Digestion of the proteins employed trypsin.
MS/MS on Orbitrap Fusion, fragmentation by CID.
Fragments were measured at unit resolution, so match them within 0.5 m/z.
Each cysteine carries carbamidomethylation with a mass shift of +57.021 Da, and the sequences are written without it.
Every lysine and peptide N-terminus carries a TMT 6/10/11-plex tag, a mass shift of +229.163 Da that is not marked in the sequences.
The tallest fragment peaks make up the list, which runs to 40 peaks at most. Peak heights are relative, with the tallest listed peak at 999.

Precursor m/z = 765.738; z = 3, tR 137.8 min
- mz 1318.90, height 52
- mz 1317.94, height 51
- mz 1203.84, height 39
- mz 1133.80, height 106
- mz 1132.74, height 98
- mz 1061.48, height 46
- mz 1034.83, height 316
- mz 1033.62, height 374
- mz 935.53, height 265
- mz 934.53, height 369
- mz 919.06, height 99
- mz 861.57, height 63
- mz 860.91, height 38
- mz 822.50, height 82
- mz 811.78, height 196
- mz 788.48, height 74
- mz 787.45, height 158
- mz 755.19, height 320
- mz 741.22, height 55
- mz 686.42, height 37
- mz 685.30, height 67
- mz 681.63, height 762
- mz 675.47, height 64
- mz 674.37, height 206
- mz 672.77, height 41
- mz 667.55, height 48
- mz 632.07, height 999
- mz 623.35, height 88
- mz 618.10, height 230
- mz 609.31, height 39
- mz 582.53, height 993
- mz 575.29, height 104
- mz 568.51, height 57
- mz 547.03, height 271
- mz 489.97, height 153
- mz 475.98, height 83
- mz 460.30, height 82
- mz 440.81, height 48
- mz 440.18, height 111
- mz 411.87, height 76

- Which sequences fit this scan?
  - EYYHGVNAVVFIVDAVDR | 99%

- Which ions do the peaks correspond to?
  460.30 y4, 575.29 y5, 674.37 y6, 787.45 y7, 934.53 y8, 1033.62 y9, 1132.74 y10, 1203.84 y11, 1317.94 y12, 685.30 b3, 822.50 b4, 411.87 b4++, 440.18 b5++, 489.97 b6++, 547.03 b7++, 582.53 b8++, 632.07 b9++, 681.63 b10++, 755.19 b11++, 811.78 b12++, 860.91 b13++, 675.47 y6 M+1, 686.42 b3 M+1, 788.48 y7 M+1, 935.53 y8 M+1, 1318.90 y12 M+1

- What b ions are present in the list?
  b3, b4, b5, b6, b7, b8, b9, b10, b11, b12 and b13.

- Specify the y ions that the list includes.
  y4, y5, y6, y7, y8, y9, y10, y11 and y12.

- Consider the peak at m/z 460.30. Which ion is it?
  The peak at m/z 460.30 is y4: the last 4 residues (AVDR), charge 1+.

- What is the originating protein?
  GTP-binding protein SAR1B (PAPYR_4898, A0ABQ8ULI3), residues 106 to 123.